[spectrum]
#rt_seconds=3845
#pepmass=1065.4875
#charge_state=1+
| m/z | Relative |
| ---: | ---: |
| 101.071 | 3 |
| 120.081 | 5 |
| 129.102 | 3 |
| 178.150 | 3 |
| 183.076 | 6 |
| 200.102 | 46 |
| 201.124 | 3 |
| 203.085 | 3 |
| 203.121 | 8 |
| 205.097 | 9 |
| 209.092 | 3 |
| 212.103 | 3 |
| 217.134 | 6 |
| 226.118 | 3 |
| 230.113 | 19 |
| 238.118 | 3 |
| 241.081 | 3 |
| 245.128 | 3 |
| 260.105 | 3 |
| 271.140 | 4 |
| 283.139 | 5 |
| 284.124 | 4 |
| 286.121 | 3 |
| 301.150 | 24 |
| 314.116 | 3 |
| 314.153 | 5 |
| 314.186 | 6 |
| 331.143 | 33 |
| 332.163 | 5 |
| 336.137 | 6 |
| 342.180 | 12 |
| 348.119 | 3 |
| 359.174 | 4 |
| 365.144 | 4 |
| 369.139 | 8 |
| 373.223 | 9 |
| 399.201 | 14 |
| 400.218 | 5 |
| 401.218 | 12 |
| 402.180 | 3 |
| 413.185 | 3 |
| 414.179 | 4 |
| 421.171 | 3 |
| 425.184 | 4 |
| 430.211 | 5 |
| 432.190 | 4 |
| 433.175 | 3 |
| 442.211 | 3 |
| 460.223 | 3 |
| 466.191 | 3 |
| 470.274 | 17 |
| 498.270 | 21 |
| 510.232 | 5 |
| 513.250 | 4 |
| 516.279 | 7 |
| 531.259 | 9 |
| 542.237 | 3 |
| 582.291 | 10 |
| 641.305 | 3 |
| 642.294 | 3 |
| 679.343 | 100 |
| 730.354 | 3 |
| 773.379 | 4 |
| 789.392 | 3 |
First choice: AQMVTQAMW, 0.99
Mods: none
Molecular formula: C46H72N12O13S2
Cleavages seen: 6 of 8
From protein: U5 small nuclear ribonucleoprotein 200 kDa helicase (SNRNP200, O75643)
Position in protein: 1946-1954
Residues the ladder does not order: A1-Q2, Q6-A7
Ion assignments: b2 200.102, b3 331.143, internal TQA 301.150, y1 205.097, b5 531.259, y2 336.137, internal MVT-H2O 314.153, internal TQA-H2O 283.139, internal VTQA 400.218, internal MVT 332.163, b4 430.211, internal TQAM 432.190, internal QMV 359.174, b5-H2O 513.250, immonium Q 101.071, b4-NH3 413.185, b6-H2O 641.305, internal QMVT 460.223, b7 730.354, b6-NH3 642.294

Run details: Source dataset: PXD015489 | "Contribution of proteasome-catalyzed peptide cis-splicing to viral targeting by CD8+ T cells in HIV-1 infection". In terms of species, the sample is from Homo sapiens. Recorded for this sample: strain: C8166; material: T cell line cells; treatment: uninfected; extract: HLA class I-bound peptides (W6/32 immunoprecipitation). These are peptides measured without any protease digest. The data come from Orbitrap Fusion Lumos.